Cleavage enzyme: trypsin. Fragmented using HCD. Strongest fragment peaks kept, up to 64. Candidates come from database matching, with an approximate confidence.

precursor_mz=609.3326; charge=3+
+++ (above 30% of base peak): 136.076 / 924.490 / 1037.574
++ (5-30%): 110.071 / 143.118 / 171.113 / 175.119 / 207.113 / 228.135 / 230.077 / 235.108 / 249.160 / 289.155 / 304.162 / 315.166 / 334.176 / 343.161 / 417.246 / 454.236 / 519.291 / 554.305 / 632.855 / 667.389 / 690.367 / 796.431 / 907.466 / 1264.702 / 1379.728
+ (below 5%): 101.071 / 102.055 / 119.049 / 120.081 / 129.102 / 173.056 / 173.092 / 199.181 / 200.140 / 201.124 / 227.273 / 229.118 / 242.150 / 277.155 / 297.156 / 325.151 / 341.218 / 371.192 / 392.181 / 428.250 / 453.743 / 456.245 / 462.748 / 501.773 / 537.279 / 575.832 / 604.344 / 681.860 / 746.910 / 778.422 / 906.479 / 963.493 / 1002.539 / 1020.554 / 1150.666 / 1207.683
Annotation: y1 +R at 175.119; y2 +E at 304.162; y3 +I at 417.246; y4 +H at 554.305; y5 +I at 667.389; y6 +E at 796.431; y7 +Q at 924.490; y7 2+ at 462.748; y8 +L at 1037.574; y8 2+ at 519.291; y9 +I at 1150.666; y9 2+ at 575.832; y10 +G at 1207.683; y10 2+ at 604.344; y11 +G at 1264.702; y11 2+ at 632.855; y12 +D at 1379.728; y12 2+ at 690.367; y13 2+ +I at 746.910; b2 +VA at 171.113; b3 +Y at 334.176; y4-NH3 at 537.279; y6-H2O at 778.422; y7-H2O at 906.479; y7-NH3 at 907.466; y7-H2O 2+ at 453.743; y7-NH3 2+ at 454.236; y8-NH3 at 1020.554; y12-NH3 2+ at 681.860; a2 at 143.118; int. DG at 173.056; int. ID-CO at 201.124; int. AY-CO at 207.113; int. GGI at 228.135; int. ID at 229.118; int. DGG at 230.077; int. AY at 235.108; int. LQ at 242.150; int. YI-CO at 249.160; int. YI at 277.155; int. GGIL at 341.218; int. IDGG at 343.161; int. LQE at 371.192; int. YID at 392.181; Imm-Q at 101.071; Imm-E at 102.055; Imm-H at 110.071; Imm-Y at 136.076
Candidate peptides: {"VAYIDGGILQEIHIER": "99%"}
Modifications: none | Intensity explained: 91% | Backbone bonds with an ion: 14 of 15 | Neutral mass: 1824.976 Da